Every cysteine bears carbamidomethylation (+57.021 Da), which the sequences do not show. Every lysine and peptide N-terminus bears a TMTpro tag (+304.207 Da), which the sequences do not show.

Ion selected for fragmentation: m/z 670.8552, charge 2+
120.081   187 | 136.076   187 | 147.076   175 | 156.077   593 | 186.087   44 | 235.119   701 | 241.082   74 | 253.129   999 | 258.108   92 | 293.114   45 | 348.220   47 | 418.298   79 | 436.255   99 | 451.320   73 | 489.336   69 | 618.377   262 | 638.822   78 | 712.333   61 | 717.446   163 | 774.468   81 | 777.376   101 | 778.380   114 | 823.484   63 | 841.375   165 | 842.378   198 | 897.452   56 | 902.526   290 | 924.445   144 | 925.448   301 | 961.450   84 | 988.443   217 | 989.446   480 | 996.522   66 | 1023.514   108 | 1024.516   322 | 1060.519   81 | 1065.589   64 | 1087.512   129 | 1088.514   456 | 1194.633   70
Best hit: LAEVGQYEQ - confident
Modifications: only the fixed ones
Molecular formula: C53[13C]7H94N12[15N]2O20
Backbone bonds with an ion: 8 of 8
Protein match: CCR4-NOT transcription complex subunit 1 (Cnot1, Q6ZQ08)
Protein positions: 460-468
Organism: Mus musculus
Neutral mass: 1339.696 Da
Stretches of unproven order: none
Peaks accounted for:
120.081   187 = unknown | 136.076   187 = imm. Y | 147.076   175 = y1 | 156.077   593 = unknown | 186.087   44 = unknown | 235.119   701 = unknown | 241.082   74 = unknown | 253.129   999 = unknown | 258.108   92 = y2-H2O | 293.114   45 = unknown | 348.220   47 = unknown | 418.298   79 = b1 | 436.255   99 = unknown | 451.320   73 = unknown | 489.336   69 = b2 | 618.377   262 = b3 | 638.822   78 = unknown | 712.333   61 = unknown | 717.446   163 = b4 | 774.468   81 = b5 | 777.376   101 = unknown | 778.380   114 = unknown | 823.484   63 = unknown | 841.375   165 = unknown | 842.378   198 = unknown | 897.452   56 = unknown | 902.526   290 = b6 | 924.445   144 = unknown | 925.448   301 = unknown | 961.450   84 = unknown | 988.443   217 = unknown | 989.446   480 = unknown | 996.522   66 = unknown | 1023.514   108 = unknown | 1024.516   322 = unknown | 1060.519   81 = unknown | 1065.589   64 = b7 | 1087.512   129 = unknown | 1088.514   456 = unknown | 1194.633   70 = b8

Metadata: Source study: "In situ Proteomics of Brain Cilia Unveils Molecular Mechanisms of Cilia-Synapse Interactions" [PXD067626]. Organism(s): Mus musculus. Conditions of this sample: extract: streptavidin-enriched biotinylated proteins; fraction: fraction 2. Proteins were proteolysed with trypsin. Fragmentation used: HCD.